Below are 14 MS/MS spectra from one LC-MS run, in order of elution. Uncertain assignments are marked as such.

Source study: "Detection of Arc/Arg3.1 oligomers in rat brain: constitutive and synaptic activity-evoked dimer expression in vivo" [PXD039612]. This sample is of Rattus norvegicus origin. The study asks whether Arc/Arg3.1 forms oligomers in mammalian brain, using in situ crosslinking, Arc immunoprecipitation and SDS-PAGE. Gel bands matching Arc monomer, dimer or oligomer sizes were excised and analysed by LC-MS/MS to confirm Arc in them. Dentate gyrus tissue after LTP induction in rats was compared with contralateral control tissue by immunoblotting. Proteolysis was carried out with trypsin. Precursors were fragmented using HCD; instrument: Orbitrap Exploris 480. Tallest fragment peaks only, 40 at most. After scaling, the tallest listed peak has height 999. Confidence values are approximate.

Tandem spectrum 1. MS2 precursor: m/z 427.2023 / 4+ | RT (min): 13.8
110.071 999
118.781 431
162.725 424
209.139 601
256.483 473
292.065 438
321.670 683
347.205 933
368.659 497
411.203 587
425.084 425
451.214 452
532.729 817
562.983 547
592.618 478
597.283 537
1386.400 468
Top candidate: HVM(+15.99)NVHASGDASHTAR (prob. 90%)
Peak annotations: immonium H at 110.07, y3+ at 347.21, b10++ at 532.73, y6++ at 321.67, a2+ at 209.14, parent-CH4SO++++ at 411.20, b5+ at 597.28, y9++ at 451.21

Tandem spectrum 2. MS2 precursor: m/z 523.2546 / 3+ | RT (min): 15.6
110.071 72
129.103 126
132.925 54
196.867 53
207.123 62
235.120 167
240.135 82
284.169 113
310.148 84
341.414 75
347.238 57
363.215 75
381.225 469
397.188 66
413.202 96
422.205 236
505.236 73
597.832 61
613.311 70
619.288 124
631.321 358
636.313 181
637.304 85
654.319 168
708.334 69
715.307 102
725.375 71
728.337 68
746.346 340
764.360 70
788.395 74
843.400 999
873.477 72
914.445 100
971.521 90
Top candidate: EKGPQNAPDSYPHK (prob. 90%)
Species: Rattus norvegicus
Peak annotations: y7+ at 843.40, y3+ at 381.23, y5+ at 631.32, y6+ at 746.35, y7++ at 422.21, b6-H2O+ at 636.31, b6+ at 654.32, internal-PH at 235.12, y1-H2O+ at 129.10, y2+ at 284.17, y8+ at 914.45, y7-H2O++ at 413.20, b6-NH3+ at 637.30, b2-H2O+ at 240.14, y3-H2O+ at 363.22, immonium H at 110.07, y5-H2O+ at 613.31, b7-NH3+ at 708.33, y6-H2O+ at 728.34, internal-PH-CO at 207.12

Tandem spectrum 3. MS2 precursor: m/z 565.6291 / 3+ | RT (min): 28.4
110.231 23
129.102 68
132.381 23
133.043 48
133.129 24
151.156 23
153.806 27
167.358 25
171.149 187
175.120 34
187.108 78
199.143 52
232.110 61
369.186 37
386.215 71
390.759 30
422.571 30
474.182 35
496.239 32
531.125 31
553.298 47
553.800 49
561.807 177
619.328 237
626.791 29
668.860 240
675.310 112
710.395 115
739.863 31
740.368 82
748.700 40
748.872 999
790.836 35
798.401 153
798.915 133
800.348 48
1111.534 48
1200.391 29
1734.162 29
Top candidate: VVC(+57.02)VDQQRPNIPNR (prob. 99%)
Species: Rattus norvegicus
Peak annotations: y12++ at 748.87, y11++ at 668.86, y10++ at 619.33, a2+ at 171.15, y9++ at 561.81, y13++ at 798.40, y6+ at 710.40, y12-NH3++ at 740.37, y3+ at 386.22, b2+ at 199.14, y9-NH3++ isotope at 553.80, immonium C(cam) at 133.04, y9-NH3++ at 553.30, y3-NH3+ at 369.19, y1+ at 175.12, y12-H2O++ at 739.86

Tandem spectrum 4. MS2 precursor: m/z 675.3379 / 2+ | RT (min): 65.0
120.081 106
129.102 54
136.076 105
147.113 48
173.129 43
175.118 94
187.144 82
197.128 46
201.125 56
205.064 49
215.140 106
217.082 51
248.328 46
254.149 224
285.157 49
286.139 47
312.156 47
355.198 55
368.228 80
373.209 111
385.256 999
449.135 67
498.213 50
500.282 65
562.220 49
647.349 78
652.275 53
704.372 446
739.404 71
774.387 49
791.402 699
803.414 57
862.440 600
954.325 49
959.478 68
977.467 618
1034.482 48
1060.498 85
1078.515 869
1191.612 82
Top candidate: GTITDASGFDPLR (prob. 99%)
Species: Rattus norvegicus
Peak annotations: y3+ at 385.26, y10+ at 1078.52, y7+ at 791.40, y9+ at 977.47, y8+ at 862.44, y6+ at 704.37, b3-H2O+ at 254.15, b4+ at 373.21, internal-TI at 215.14, immonium F at 120.08, y1+ at 175.12, y10-H2O+ at 1060.50, internal-TI-CO at 187.14, y3-NH3+ at 368.23, y5+ at 647.35, y4+ at 500.28, b4-H2O+ at 355.20, internal-TD at 217.08, internal-TI-H2O at 197.13

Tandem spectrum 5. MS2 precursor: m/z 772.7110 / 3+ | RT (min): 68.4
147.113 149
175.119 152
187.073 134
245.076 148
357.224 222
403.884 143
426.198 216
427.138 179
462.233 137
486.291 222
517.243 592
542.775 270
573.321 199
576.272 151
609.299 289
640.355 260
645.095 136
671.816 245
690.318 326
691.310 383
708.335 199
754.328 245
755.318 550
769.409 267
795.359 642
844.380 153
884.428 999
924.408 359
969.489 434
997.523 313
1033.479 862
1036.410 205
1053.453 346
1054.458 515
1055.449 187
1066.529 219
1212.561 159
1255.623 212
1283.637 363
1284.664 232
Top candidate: RLSPWEDLSQAPTM(+15.99)DSPLEK (prob. 99%)
Species: Rattus norvegicus
Peak annotations: b7+ at 884.43, y9+ at 1033.48, y9++ at 517.24, y9-CH4SO+ at 969.49, b11+ at 1283.64, b8+ at 997.52, b9++ at 542.78, b6+ at 769.41, b5+ at 640.36, y4+ at 486.29, b3+ at 357.22, b9-H2O+ at 1066.53, y12-CH4SO+ at 1255.62, y13-NH3++ at 708.34, y5+ at 573.32, y1+ at 147.11, internal-ED at 245.08

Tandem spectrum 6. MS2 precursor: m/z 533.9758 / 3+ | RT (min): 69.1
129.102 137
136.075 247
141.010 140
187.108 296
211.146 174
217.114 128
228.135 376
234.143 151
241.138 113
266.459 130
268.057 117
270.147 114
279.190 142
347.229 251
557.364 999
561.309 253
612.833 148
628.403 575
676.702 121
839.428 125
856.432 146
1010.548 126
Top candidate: VQLYGPTNVAPIISK (prob. 90%)
Species: Rattus norvegicus
Peak annotations: y5+ at 557.36, y6+ at 628.40, b2+ at 228.14, b5+ at 561.31, y3+ at 347.23, immonium Y at 136.08, internal-PI at 211.15, y2+ at 234.14, b8-NH3+ at 856.43, y5++ at 279.19, y1-H2O+ at 129.10

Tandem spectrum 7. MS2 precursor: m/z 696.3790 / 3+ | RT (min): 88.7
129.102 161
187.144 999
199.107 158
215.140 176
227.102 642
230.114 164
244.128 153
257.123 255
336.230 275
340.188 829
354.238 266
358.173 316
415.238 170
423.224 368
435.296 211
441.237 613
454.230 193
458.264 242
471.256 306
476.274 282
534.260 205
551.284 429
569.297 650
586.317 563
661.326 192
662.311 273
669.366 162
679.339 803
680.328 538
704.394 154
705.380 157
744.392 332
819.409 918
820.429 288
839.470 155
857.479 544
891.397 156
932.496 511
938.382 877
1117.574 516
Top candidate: SKTELQGLIGQLDEVSLEK (prob. 90%)
Species: Rattus norvegicus
Peak annotations: y7+ at 819.41, b8+ at 857.48, y10+ at 1117.57, y8+ at 932.50, b7+ at 744.39, y4+ at 476.27, y4-H2O+ at 458.26, b6-H2O+ at 669.37, y1-H2O+ at 129.10, b2-NH3+ at 199.11, b8-H2O+ at 839.47, y6+ at 704.39

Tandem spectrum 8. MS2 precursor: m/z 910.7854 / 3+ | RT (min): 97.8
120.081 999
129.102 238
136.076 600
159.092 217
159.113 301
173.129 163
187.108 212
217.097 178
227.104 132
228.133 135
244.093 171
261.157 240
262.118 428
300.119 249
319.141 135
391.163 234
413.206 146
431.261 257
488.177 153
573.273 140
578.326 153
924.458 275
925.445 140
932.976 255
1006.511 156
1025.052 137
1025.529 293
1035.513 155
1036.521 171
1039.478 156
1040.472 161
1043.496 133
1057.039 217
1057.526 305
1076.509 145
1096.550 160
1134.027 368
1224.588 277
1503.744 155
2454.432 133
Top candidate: FNENITFGQLGTFTHNM(+15.99)LAFGLNK (prob. 90%)
Species: Rattus norvegicus
Peak annotations: immonium F at 120.08, b2+ at 262.12, y17-NH3++ at 924.46, y4+ at 431.26, y17++ at 932.98, y2+ at 261.16, y1-H2O+ at 129.10, b3+ at 391.16, y19++ at 1057.04, y18++ at 1006.51, b4-NH3+ at 488.18, y5+ at 578.33

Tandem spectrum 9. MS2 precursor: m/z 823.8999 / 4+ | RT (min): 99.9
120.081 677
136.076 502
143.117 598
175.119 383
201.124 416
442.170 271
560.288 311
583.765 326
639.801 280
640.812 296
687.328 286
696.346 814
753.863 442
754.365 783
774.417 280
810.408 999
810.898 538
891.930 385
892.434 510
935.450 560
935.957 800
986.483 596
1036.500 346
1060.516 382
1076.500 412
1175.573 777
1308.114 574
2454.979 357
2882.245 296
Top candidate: AVQEIHPGDEVFTSYIDLLYPTEDRNDR (prob. 90%)
Species: Rattus norvegicus
Peak annotations: y13++ at 810.41, y11++ at 696.35, y15++ isotope at 935.96, y12++ isotope at 754.37, b11+ at 1175.57, immonium F at 120.08, a2+ at 143.12, y22++ at 1308.11, y15++ at 935.45, y14++ isotope at 892.43, immonium Y at 136.08, y12++ at 753.86, b10+ at 1076.50, y14++ at 891.93, y1+ at 175.12, y4+ at 560.29, y10++ at 639.80

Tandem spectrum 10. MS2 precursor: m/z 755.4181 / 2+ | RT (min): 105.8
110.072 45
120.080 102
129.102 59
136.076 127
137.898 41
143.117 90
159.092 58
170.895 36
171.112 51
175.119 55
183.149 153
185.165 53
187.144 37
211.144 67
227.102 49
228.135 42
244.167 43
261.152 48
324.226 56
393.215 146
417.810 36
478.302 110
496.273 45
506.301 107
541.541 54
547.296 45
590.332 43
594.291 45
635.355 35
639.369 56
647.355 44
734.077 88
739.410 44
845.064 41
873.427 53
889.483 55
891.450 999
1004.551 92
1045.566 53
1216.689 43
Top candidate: (-17.03)-QLAPLLPSLASSSSR (prob. 90%)
Species: Rattus norvegicus
Peak annotations: y9+ at 891.45, internal-PL-CO at 183.15, b4+ at 393.22, a5+ at 478.30, b5+ at 506.30, y10+ at 1004.55, internal-PL at 211.14, y1+ at 175.12, y9-H2O+ at 873.43, y6+ at 594.29

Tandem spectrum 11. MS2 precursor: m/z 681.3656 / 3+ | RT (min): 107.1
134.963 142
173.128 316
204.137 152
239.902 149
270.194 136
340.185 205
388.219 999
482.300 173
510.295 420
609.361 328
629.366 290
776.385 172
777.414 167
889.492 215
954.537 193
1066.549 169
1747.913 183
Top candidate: SIPLEGLVQSELM(+15.99)QLPSGK (prob. 90%)
Peak annotations: y4+ at 388.22, internal-PLEGL at 510.30, internal-PLEGLV at 609.36, a2+ at 173.13, y6+ at 629.37, y8+ at 889.49, y9-CH4SO+ at 954.54, y7+ at 776.39, y2+ at 204.14

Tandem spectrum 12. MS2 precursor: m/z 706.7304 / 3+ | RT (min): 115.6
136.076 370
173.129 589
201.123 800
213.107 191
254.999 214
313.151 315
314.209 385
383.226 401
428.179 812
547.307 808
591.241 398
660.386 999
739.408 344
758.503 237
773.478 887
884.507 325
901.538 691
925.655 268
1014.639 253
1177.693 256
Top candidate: SLLSLPNTDYIQLLSEIAK (prob. 90%)
Species: Rattus norvegicus
Peak annotations: y6+ at 660.39, y7+ at 773.48, internal-PNTD at 428.18, y5+ at 547.31, b2+ at 201.12, y8+ at 901.54, a2+ at 173.13, b4-H2O+ at 383.23, internal-PNTDY at 591.24, b3+ at 314.21, immonium Y at 136.08, y8-NH3+ at 884.51, internal-PNT at 313.15, y10+ at 1177.69, y9+ at 1014.64

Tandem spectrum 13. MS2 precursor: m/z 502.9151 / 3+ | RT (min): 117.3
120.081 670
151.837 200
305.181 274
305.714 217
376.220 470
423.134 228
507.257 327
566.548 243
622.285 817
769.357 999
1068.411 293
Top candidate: GSVFSFLFDMATGK (prob. 90%)
Species: Rattus norvegicus
Peak annotations: y7+ at 769.36, y6+ at 622.29, immonium F at 120.08, y4+ at 376.22, y5+ at 507.26, y3+ at 305.18

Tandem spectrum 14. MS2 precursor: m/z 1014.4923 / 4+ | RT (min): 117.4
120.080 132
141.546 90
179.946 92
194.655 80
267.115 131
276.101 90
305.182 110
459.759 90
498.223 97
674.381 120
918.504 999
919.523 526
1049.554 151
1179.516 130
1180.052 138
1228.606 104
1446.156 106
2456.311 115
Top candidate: EGPEGANLFIYHLPQEFGDQDLLQM(+15.99)FMPFGNVVSAK (prob. 55%)
Peak annotations: y9+ at 918.50, y10+ at 1049.55, immonium F at 120.08, b21++ at 1179.52, y7+ at 674.38, y3+ at 305.18, y9++ at 459.76, internal-QM(+15.99) at 276.10